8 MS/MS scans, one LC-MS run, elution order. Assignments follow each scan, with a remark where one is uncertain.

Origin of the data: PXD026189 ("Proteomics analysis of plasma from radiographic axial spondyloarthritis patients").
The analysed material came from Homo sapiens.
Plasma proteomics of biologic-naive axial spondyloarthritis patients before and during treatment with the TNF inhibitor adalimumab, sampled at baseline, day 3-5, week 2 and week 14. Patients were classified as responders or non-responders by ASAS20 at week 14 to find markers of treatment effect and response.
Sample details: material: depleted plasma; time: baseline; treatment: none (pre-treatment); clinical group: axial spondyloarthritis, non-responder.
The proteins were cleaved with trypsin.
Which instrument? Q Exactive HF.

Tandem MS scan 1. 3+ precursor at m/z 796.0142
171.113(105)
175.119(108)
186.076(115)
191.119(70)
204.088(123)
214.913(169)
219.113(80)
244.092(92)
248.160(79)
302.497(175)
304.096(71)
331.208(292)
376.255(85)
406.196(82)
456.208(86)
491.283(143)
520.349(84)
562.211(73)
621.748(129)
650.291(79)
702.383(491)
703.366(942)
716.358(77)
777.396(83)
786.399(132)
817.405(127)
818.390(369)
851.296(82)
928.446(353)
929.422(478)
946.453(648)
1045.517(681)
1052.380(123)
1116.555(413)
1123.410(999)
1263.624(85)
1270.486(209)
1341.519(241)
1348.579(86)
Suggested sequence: GMDSC(+57.02)KGDSGGAFAVQDPN(+0.98)DKTK (probable, 90%)
Peak annotations: 248.160 [y2], 376.255 [y3], 491.283 [y4], 703.366 [y6], 818.390 [y7], 946.453 [y8], 1045.517 [y9], 1116.555 [y10], 1263.624 [y11], 304.096 [b3], 851.296 [b8], 1052.380 [b11], 1123.410 [b12], 562.211 [b12++], 1270.486 [b13], 1341.519 [b14], 928.446 [y8-H2O], 929.422 [y8-NH3], 171.113 [internal-AV], 191.119 [internal-AF-CO], 219.113 [internal-AF], 244.092 [internal-QD], 456.208 [internal-PN(+0.98)DK]

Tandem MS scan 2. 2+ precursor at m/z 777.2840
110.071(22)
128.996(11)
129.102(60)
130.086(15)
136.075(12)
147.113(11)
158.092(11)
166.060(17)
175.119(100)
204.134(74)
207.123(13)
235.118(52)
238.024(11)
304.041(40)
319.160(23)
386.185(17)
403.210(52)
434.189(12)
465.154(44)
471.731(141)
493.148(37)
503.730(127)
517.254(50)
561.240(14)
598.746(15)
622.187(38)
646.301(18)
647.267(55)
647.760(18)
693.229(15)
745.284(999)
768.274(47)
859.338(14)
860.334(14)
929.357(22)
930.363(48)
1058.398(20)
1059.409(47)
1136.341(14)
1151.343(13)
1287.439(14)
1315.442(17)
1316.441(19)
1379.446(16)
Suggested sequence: C(+39.99)C(+57.02)EDGM(+15.99)RENPMR (probable, 90%)
Peak annotations: 175.119 [y1], 403.210 [y3], 517.254 [y4], 646.301 [y5], 503.730 [y8++], 561.240 [y9++], 304.041 [b2], 1151.343 [b9], 1379.446 [b11], 158.092 [y1-NH3], 386.185 [y3-NH3], 471.731 [y8-CH4SO++], 1315.442 [b11-CH4SO], 745.284 [precursor-CH4SO++], 768.274 [precursor-H2O++], 1316.441 [b11-CH4SO isotope]

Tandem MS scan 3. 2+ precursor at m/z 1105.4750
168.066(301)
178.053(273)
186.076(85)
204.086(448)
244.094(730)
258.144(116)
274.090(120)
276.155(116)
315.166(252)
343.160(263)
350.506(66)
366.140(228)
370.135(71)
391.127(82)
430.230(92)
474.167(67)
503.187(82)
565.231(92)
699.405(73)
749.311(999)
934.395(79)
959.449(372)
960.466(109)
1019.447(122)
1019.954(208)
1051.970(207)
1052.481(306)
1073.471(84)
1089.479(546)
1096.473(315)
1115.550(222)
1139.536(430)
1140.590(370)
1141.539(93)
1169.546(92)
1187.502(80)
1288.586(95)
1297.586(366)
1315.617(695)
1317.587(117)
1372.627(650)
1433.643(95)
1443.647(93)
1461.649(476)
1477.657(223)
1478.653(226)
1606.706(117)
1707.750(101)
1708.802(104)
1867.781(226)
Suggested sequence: GDAVC(+57.02)TESGW(+31.99)RPLPSC(+57.02)EEK (probable, 85%); other (outside chance, 15%)
Peak annotations: 276.155 [y2], 565.231 [y4], 749.311 [y6], 959.449 [y8], 1115.550 [y9], 1477.657 [y12], 1606.706 [y13], 1707.750 [y14], 1867.781 [y15], 934.395 [y15++], 1019.447 [y17++], 244.094 [b3], 343.160 [b4], 503.187 [b5], 1461.649 [b13], 258.144 [y2-H2O], 1315.617 [y10-H2O], 1372.627 [y11-H2O], 1443.647 [b13-H2O], 315.166 [a4], 1433.643 [a13], 1096.473 [precursor-H2O++], 391.127 [internal-C(+57.02)TE], 474.167 [internal-PSC(+57.02)E], 1019.954 [y17++ isotope], 1478.653 [y12 isotope]

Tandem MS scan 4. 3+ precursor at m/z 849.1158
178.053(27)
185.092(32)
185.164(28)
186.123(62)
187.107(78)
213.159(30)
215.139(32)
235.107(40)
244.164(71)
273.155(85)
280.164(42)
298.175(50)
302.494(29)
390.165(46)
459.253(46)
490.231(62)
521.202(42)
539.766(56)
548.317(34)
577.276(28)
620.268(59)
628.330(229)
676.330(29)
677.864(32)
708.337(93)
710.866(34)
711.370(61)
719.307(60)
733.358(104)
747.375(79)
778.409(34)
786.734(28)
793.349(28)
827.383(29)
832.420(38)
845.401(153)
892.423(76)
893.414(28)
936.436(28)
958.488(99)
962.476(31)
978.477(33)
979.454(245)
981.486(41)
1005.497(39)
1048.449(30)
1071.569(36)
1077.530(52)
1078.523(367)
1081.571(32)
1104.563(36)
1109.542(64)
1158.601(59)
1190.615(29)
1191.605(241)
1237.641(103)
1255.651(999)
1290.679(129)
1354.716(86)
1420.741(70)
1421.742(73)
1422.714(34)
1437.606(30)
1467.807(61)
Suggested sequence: unassigned

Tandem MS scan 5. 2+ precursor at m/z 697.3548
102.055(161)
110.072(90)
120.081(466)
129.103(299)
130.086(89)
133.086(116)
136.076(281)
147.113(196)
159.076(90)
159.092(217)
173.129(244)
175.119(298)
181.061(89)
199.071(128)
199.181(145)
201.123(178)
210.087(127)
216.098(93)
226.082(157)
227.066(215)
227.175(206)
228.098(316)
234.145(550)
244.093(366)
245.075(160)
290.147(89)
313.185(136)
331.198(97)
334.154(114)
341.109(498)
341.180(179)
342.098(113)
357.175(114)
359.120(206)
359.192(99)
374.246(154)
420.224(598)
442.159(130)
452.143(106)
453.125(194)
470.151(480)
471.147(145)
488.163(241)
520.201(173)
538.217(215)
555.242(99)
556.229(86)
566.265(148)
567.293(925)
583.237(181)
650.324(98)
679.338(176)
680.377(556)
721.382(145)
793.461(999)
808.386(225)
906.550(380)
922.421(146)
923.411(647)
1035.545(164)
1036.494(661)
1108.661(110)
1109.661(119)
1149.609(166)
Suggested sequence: Q(+0.98)DNEILIFWSK (favoured, 65%); QDN(+0.98)EILIFWSK (outside chance, 35%)
Peak annotations, assuming the first: 147.113 [y1], 234.145 [y2], 420.224 [y3], 567.293 [y4], 680.377 [y5], 793.461 [y6], 906.550 [y7], 245.075 [b2], 359.120 [b3], 488.163 [b4], 129.103 [y1-H2O], 130.086 [y1-NH3], 227.066 [b2-H2O], 341.109 [b3-H2O], 470.151 [b4-H2O], 583.237 [b5-H2O], 102.055 [a1], 199.181 [internal-IL-CO], 216.098 [internal-NE-CO], 226.082 [internal-NE-H2O], 227.175 [internal-IL], 244.093 [internal-NE], 334.154 [internal-FW], 357.175 [internal-NEI], 374.246 [internal-LIF], 120.081 [Imm-F], 159.092 [Imm-W]

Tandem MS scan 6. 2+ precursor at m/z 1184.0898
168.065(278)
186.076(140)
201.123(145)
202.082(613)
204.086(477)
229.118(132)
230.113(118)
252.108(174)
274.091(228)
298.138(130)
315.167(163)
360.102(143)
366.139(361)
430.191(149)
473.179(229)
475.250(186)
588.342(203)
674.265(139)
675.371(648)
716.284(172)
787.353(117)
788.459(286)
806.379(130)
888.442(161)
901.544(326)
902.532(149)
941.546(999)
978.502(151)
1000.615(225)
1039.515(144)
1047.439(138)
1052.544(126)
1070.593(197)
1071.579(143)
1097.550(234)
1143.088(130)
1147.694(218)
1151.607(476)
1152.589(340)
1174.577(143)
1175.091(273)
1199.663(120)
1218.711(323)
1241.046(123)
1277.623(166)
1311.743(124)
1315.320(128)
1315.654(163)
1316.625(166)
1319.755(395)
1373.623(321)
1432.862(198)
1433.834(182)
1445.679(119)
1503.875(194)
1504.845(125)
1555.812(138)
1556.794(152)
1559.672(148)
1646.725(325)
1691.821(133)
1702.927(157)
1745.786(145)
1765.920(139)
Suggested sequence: NN(+0.98)NEKDM(+15.99)ALTAFVLISLQEAK selected as M+1 (outside chance, 35%); N(+0.98)NNEKDM(+15.99)ALTAFVLISLQEAK selected as M+1 (outside chance, 25%); other (uncertain, 40%)
Peak annotations, assuming the first: 475.250 [y4], 588.342 [y5], 675.371 [y6], 788.459 [y7], 901.544 [y8], 1000.615 [y9], 1147.694 [y10], 1218.711 [y11], 1319.755 [y12], 1432.862 [y13], 1503.875 [y14], 1765.920 [y16], 716.284 [b6], 1047.439 [b9], 1691.821 [b15], 201.123 [y2-NH3], 202.082 [a2], 1151.607 [precursor-CH4SO++], 1174.577 [precursor-H2O++], 1175.091 [precursor-NH3++]

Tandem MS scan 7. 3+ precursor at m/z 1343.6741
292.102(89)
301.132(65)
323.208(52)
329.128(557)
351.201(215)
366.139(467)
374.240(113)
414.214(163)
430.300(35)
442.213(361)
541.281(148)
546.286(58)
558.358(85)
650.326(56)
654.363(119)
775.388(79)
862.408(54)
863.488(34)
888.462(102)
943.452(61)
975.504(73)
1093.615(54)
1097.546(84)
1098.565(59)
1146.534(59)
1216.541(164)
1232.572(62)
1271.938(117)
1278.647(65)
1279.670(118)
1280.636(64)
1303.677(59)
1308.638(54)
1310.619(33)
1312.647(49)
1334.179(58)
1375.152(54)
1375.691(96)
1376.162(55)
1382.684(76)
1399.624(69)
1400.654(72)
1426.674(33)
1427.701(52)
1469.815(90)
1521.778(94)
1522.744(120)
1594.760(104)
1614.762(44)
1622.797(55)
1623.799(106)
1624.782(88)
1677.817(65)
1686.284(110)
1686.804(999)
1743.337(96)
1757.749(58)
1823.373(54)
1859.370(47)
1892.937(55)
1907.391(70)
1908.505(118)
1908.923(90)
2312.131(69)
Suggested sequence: unknown

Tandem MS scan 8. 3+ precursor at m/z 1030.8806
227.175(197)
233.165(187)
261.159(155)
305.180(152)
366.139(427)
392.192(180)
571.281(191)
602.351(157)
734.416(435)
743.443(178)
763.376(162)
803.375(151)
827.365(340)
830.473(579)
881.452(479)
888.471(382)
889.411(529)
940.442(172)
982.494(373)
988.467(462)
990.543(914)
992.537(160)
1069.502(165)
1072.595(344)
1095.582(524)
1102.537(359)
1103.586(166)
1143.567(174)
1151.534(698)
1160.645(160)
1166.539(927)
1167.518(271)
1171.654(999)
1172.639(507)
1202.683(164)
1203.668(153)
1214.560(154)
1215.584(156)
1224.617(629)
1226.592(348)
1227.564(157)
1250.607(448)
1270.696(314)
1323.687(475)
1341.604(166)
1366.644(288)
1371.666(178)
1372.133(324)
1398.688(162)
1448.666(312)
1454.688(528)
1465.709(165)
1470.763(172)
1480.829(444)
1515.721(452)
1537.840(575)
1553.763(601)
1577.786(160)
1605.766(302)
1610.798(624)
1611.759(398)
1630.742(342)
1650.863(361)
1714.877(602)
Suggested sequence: PREDYLDVYVFGVGPLVNQVNINALASK (probable, 90%)
Peak annotations: 305.180 [y3], 830.473 [y8], 1171.654 [y11], 1270.696 [y12], 1480.829 [y14], 1537.840 [y15], 889.411 [b7], 988.467 [b8], 1151.534 [b9], 1250.607 [b10], 1454.688 [b12], 1553.763 [b13], 1610.798 [b14]